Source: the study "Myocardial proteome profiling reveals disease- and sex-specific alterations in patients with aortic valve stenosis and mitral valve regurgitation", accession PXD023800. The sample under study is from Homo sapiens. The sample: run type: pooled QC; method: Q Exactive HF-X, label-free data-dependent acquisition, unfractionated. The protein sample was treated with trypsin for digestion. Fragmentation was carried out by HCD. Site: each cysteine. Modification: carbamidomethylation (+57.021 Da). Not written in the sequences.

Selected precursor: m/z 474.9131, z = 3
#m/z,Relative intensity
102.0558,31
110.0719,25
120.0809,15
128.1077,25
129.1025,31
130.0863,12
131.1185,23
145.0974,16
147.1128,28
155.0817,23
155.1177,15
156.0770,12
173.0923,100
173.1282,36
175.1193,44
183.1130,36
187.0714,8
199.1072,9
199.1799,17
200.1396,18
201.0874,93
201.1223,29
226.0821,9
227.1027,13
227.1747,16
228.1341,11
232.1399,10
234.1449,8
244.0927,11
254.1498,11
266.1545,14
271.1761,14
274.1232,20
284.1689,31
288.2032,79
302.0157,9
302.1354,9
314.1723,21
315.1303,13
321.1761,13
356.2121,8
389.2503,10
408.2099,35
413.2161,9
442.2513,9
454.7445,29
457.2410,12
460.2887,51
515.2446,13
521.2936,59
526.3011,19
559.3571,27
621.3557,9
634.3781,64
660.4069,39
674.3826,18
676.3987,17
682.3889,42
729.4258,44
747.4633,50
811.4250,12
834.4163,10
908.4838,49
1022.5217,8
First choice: VTAENPEGVIEHK - firm, 99%
Modifications: none
Chemical formula: C61H99N17O22
Theoretical neutral mass: 1421.7151 Da
Mass error: +1.7 ppm
Share of listed intensity explained: 30%
Bond coverage: 9 of 12
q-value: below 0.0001
From protein: Titin (TTN, Q8WZ42)
Location: 1912-1924
Neutral mass: 1421.717 Da
Fragment annotation: 102.0558 is E immonium | 110.0719 is H immonium | 129.1025 is y1-18 | 130.0863 is y1-17 | 147.1128 is y1 | 173.1282 is a2 | 183.1130 is b2-18 | 201.1223 is b2 | 254.1498 is b3-18 | 284.1689 is y2 | 302.1354 is internal TAE | 315.1303 is internal AEN | 413.2161 is y3 | 454.7445 is y8^2 | 515.2446 is b5 | 526.3011 is y4 | 682.3889 is y6 | 811.4250 is y7 | 908.4838 is y8 | 1022.5217 is y9